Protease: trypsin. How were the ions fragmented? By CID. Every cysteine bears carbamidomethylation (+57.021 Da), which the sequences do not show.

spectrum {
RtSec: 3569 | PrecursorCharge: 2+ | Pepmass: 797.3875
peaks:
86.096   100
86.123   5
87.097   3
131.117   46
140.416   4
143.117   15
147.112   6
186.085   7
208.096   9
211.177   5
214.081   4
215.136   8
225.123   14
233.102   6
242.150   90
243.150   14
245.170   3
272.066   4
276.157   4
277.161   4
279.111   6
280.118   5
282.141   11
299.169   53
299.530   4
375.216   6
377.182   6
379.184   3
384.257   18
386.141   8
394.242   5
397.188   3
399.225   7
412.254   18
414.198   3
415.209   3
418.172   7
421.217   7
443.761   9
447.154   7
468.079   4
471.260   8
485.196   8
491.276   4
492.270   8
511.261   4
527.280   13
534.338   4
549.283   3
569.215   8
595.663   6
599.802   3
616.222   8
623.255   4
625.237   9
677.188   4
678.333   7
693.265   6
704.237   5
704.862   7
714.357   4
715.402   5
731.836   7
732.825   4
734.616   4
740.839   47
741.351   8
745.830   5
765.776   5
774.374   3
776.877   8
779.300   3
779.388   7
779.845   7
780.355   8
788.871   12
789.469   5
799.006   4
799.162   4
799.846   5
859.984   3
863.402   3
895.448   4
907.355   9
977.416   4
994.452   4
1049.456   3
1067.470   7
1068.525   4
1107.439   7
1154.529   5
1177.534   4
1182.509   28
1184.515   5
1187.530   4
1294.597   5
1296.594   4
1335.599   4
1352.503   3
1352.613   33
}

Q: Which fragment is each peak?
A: Imm-L/I (86.096) | b(2) (242.150) | b(3) (299.169) | y(13)(2+) (740.839) | y(12) (1352.613) | y(10) (1182.509) | a(4) (384.257) | b(4) (412.254) | b(2)-NH3 (225.123) | b(5) (527.280) | precursor-NH3(2+) (788.871) | b(3)-NH3 (282.141) | internal-QG (186.085) | y(13)-H2O(2+) (731.836) | y(1) (147.112) | b(4)-H2O (394.242) | y(12)-NH3 (1335.599) | y(2) (276.157) | y(6)-H2O (714.357) | b(9) (977.416) | internal-QGID (414.198)

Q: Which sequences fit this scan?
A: IQGIDGDYDEIVEK, probability 99%

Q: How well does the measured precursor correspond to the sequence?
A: Calculation gives m/z 797.3858, hence an error of +2.2 ppm.